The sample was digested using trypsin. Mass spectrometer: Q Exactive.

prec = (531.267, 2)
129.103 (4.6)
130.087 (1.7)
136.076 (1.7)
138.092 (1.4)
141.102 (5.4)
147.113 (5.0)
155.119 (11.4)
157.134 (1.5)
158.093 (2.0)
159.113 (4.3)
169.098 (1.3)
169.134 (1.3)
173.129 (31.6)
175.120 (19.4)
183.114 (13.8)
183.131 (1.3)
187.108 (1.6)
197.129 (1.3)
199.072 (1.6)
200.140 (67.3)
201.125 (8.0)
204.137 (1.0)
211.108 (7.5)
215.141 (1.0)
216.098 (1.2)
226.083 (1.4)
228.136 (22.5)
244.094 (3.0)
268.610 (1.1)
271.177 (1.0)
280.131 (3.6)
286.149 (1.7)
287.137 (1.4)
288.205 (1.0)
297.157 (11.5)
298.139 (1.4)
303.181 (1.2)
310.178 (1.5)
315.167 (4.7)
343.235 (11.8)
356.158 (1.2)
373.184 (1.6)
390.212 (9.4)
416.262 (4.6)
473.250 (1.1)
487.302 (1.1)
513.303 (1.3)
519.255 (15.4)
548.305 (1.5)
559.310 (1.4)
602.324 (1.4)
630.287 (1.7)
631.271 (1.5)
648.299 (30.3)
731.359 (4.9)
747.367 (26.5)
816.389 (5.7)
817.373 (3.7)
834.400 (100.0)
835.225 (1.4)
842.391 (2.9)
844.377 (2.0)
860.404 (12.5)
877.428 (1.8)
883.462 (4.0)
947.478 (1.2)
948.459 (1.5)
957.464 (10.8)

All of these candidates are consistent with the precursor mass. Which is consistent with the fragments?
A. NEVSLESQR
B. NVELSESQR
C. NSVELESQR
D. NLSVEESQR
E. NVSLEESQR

(D)

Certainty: 0.99
Peaks accounted for: y1-NH3 = 158.093, internal SV-CO = 159.113, internal SV-H2O = 169.098, internal LS-CO = 173.129, y1 = 175.120, internal LS-H2O = 183.114, internal SV = 187.108, a2 = 200.140, internal LS = 201.125, b2-NH3 = 211.108, internal SQ = 216.098, b2 = 228.136, y2-NH3 = 286.149, b3-H2O = 297.157, b3-NH3 = 298.139, y2 = 303.181, b3 = 315.167, y3-NH3 = 373.184, y3 = 390.212, y4 = 519.255, y5-H2O = 630.287, y5-NH3 = 631.271, y5 = 648.299, y6 = 747.367, y7-H2O = 816.389, y7-NH3 = 817.373, y7 = 834.400, y8 = 947.478